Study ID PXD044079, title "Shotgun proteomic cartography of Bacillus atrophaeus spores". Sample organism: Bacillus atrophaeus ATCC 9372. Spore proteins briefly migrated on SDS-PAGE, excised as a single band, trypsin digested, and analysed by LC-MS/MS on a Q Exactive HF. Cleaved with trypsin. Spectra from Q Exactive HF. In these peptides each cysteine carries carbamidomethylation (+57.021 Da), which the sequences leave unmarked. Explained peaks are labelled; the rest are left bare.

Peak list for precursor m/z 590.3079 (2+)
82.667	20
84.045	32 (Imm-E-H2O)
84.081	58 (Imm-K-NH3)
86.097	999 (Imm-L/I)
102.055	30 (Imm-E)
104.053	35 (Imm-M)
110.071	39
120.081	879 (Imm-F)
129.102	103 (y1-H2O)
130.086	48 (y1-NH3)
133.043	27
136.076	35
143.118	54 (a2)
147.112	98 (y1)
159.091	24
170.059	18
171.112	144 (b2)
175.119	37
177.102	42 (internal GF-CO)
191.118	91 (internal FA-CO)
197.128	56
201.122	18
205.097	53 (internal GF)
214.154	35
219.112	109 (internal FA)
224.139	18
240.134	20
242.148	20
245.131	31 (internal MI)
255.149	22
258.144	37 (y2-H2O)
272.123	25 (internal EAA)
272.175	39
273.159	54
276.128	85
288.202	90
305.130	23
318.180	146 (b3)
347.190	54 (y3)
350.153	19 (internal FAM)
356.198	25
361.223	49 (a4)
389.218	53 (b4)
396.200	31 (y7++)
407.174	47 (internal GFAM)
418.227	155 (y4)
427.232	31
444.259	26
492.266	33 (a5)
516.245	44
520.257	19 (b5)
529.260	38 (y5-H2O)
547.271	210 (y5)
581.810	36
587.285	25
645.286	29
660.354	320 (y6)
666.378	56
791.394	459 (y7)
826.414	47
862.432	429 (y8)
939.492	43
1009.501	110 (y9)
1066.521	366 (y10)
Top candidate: IGFAMIEAAEK
Confidence: 99%
Close rivals: -
Elemental formula: C53H86N12O16S; Calculated monoisotopic mass: 1178.6005 Da; Mass error: +0.6 ppm; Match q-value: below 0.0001; Protein: Cysteine synthase (BATR1942_18975, A0ABN3ZKM5); Organism: Bacillus atrophaeus; Residues the ladder does not order: A9-E10